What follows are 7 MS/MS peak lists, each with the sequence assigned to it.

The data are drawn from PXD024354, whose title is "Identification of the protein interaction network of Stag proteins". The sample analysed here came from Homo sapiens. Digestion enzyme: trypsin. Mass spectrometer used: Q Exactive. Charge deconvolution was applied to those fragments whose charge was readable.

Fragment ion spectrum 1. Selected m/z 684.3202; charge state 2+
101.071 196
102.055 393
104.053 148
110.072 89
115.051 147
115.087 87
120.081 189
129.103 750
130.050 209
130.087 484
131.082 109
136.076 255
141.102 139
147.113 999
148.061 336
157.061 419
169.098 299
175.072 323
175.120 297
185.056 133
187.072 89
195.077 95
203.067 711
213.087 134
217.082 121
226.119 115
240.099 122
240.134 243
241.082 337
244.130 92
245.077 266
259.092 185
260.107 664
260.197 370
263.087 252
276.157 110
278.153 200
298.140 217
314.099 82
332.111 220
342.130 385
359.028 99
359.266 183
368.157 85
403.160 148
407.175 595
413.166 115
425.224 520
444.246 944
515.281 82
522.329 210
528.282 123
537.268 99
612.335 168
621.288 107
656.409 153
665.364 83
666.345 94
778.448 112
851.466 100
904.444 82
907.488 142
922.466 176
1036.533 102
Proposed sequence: SDEEEQQYVIK (confidence 99%)
Chemical formula: C58H90N14O24 | Monoisotopic mass: 1366.6252 Da | Matched intensity: 36% | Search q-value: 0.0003 | From protein: E3 SUMO-protein ligase ZNF451 (ZNF451, Q9Y4E5) | Residues whose order the peaks leave open: S1-D2
Peaks accounted for: 101.071: imm. Q | 102.055: imm. E | 129.103: y1-H2O | 130.087: y1-NH3 | 136.076: imm. Y | 147.113: y1 | 175.072: a2 | 185.056: b2-H2O | 203.067: b2 | 260.197: y2 | 314.099: b3-H2O | 332.111: b3 | 359.266: y3 | 522.329: y4 | 778.448: y6 | 907.488: y7 | 1036.533: y8

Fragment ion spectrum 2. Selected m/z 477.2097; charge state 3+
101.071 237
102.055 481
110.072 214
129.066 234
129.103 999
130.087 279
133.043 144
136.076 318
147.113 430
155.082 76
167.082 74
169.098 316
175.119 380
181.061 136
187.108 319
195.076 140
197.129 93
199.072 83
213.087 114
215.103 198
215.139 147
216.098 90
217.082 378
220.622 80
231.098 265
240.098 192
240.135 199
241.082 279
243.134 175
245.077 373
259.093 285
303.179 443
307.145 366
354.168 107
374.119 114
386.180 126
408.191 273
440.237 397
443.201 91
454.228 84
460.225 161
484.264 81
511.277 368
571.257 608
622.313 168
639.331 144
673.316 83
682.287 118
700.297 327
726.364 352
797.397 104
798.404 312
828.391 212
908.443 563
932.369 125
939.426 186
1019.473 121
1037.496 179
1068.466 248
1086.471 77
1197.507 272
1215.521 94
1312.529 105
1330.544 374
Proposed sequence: VDEEEKEYTC(cam)K (confidence 99%)
Chemical formula: C59H92N14O25S | Monoisotopic mass: 1428.6079 Da | Matched intensity: 43% | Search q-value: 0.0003 | From protein: Small subunit processome component 20 homolog (UTP20, O75691) | Residues whose order the peaks leave open: none
Peaks accounted for: 102.055: imm. E | 129.103: y1-H2O | 130.087: y1-NH3 | 133.043: imm. C(cam) | 136.076: imm. Y | 147.113: y1 | 187.108: a2 | 215.103: b2 | 307.145: y2 | 374.119: internal-DEE | 408.191: y3 | 571.257: y4 | 682.287: y5-H2O | 700.297: y5 | 828.391: y6 | 939.426: y7-H2O | 1068.466: y8-H2O | 1086.471: y8 | 1197.507: y9-H2O | 1215.521: y9 | 1312.529: y10-H2O | 1330.544: y10

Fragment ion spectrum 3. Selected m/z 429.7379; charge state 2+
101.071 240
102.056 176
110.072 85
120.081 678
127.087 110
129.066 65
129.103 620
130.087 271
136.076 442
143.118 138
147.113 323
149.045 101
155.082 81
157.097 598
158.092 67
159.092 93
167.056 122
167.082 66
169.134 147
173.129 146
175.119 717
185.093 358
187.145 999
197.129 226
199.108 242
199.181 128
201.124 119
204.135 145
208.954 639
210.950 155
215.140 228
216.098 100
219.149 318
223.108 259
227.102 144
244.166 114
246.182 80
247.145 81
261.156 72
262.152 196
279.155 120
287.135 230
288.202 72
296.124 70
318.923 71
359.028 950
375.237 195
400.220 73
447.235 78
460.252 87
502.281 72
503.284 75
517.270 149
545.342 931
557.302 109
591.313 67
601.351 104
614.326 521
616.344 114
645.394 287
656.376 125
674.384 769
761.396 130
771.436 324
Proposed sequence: SPEGLISR (confidence 99%)
Chemical formula: C36H63N11O13 | Monoisotopic mass: 857.4607 Da | Matched intensity: 29% | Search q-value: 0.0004 | From protein: Ubiquitin carboxyl-terminal hydrolase 36 (USP36, Q9P275) | Residues whose order the peaks leave open: G4-L5
Peaks accounted for: 102.056: imm. E | 157.097: a2 | 158.092: y1-NH3 | 167.082: b2-H2O | 175.119: y1 | 185.093: b2 | 262.152: y2 | 296.124: b3-H2O | 375.237: y3 | 545.342: y5 | 656.376: y6-H2O | 674.384: y6 | 771.436: y7

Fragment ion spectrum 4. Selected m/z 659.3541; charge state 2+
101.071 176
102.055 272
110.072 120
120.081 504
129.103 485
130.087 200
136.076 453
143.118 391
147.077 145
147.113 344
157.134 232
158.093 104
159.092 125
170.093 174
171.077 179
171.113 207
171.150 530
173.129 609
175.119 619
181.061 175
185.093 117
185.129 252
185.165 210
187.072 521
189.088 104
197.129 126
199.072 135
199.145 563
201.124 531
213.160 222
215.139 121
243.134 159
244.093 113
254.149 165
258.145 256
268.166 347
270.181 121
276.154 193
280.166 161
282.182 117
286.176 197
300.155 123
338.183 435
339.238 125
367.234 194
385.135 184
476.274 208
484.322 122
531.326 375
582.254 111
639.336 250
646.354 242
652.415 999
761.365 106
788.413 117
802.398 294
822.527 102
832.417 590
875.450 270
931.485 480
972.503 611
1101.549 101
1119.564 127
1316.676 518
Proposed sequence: VVFPSGEVVEQK (confidence 90%)
Chemical formula: C60H96N14O19 | Monoisotopic mass: 1316.6976 Da | Matched intensity: 26% | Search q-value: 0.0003 | From protein: rRNA methyltransferase 3, mitochondrial (MRM3, Q9HC36) | Residues whose order the peaks leave open: G6-Q11
Peaks accounted for: 101.071: imm. Q | 102.055: imm. E | 120.081: imm. F | 129.103: y1-H2O | 130.087: y1-NH3 | 147.113: y1 | 171.150: a2 | 199.145: b2 | 258.145: y2-NH3 | 788.413: y7 | 875.450: y8 | 972.503: y9 | 1101.549: y10-H2O | 1119.564: y10

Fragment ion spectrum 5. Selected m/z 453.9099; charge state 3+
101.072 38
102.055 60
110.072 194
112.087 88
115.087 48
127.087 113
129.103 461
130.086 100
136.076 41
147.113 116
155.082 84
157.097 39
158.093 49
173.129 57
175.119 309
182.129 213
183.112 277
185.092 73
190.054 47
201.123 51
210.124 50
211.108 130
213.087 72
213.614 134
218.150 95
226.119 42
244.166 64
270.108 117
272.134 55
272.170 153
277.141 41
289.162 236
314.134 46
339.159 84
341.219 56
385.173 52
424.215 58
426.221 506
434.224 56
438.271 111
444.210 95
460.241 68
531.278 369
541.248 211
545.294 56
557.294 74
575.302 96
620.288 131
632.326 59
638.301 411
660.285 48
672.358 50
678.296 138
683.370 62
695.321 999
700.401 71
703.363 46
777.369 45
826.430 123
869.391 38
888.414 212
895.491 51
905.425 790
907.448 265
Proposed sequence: KGDKDLATPSEAK (confidence 90%)
Chemical formula: C57H98N16O22 | Monoisotopic mass: 1358.7042 Da | Matched intensity: 15% | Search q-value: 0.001 | From protein: Ras-responsive element-binding protein 1 (RREB1, Q92766) | Residues whose order the peaks leave open: K1-L6, S10-E11
Peaks accounted for: 102.055: imm. E | 129.103: y1-H2O | 130.086: y1-NH3 | 147.113: y1 | 201.123: y2-NH3 | 218.150: y2 | 434.224: y4 | 531.278: y5 | 632.326: y6 | 703.363: y7

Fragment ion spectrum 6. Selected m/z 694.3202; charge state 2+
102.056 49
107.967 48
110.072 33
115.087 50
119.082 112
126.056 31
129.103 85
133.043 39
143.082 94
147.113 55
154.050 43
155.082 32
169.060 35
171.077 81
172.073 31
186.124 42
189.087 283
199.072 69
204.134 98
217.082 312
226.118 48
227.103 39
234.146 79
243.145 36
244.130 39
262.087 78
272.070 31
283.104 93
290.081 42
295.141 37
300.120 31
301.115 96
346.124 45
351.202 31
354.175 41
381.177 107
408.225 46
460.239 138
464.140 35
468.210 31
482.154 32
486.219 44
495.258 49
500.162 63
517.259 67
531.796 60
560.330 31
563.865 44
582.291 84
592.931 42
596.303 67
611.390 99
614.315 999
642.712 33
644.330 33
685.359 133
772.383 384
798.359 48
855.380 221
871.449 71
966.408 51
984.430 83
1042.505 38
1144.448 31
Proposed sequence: SEEGNVSAPGPESK (confidence 99%)
Chemical formula: C56H90N16O25 | Monoisotopic mass: 1386.6263 Da | Matched intensity: 62% | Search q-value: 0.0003 | From protein: Histone-lysine N-methyltransferase 2A (KMT2A, Q03164) | Residues whose order the peaks leave open: S1-E2, G4-N5, P11-E12
Peaks accounted for: 102.056: imm. E | 129.103: y1-H2O | 147.113: y1 | 155.082: internal-PG | 172.073: internal-GN | 189.087: a2 | 199.072: b2-H2O | 217.082: b2 | 226.118: internal-APG | 227.103: internal-PE | 234.146: y2 | 283.104: internal-EGN-H2O | 301.115: internal-EGN | 346.124: b3 | 381.177: internal-PGPE | 460.239: y4 | 468.210: internal-PGPES | 500.162: b5-NH3 | 517.259: y5 | 596.303: y6-H2O | 614.315: y6 | 685.359: y7 | 772.383: y8 | 871.449: y9 | 1042.505: y11

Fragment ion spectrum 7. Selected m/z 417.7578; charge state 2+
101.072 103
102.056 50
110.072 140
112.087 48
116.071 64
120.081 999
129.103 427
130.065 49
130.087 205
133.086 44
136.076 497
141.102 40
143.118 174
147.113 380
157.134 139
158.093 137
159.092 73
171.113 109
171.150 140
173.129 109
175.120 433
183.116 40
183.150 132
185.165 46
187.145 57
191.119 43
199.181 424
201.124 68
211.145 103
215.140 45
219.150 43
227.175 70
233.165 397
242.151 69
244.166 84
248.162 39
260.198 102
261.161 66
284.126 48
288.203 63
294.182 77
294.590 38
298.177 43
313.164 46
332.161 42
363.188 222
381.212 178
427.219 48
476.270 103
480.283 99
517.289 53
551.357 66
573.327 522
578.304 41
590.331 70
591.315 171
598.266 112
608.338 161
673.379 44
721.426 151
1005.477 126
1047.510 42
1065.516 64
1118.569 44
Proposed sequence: ILQVSFK (confidence 99%)
Chemical formula: C40H67N9O10 | Monoisotopic mass: 833.5011 Da | Matched intensity: 40% | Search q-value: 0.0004 | From protein: ELAV-like protein 1 (ELAVL1, Q15717) | Residues whose order the peaks leave open: none
Peaks accounted for: 101.072: imm. Q | 120.081: imm. F | 129.103: y1-H2O | 130.087: y1-NH3 | 147.113: y1 | 199.181: a2 | 227.175: b2 | 294.182: y2 | 381.212: y3 | 480.283: y4 | 590.331: y5-H2O | 591.315: y5-NH3 | 608.338: y5 | 721.426: y6